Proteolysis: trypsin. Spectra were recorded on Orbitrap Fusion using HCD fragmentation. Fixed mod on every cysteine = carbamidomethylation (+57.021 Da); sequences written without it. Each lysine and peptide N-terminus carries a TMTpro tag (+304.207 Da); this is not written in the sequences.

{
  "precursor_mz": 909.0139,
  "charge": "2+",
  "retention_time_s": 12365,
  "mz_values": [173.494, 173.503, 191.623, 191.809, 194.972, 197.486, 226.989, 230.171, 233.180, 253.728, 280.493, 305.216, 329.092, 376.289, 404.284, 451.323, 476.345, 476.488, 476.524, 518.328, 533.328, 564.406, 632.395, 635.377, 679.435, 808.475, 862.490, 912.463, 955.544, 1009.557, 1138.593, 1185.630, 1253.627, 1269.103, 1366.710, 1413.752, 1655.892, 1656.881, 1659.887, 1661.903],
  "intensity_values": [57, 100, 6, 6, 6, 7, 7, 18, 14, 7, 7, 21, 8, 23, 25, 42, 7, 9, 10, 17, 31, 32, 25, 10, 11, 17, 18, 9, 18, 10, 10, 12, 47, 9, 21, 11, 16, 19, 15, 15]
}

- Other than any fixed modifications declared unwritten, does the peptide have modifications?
  No reportable modification.

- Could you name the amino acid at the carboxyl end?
  K, lysine.

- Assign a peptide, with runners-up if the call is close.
  * VEVTEFEDIK (almost certain)

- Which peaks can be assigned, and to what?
  305.216 intact tag
376.289 a1
404.284 b1
451.323 y1
533.328 b2
564.406 y2
632.395 b3
679.435 y3
808.475 y4
862.490 b5
955.544 y5
1009.557 b6
1138.593 b7
1185.630 y7
1253.627 b8
1366.710 b9
1413.752 y9

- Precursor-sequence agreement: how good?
  The mass error is +0.9 ppm, as the calculated m/z is 909.0130.

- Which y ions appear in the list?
  y1, y2, y3, y4, y5, y7 and y9.

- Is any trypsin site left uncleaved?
  No site was missed.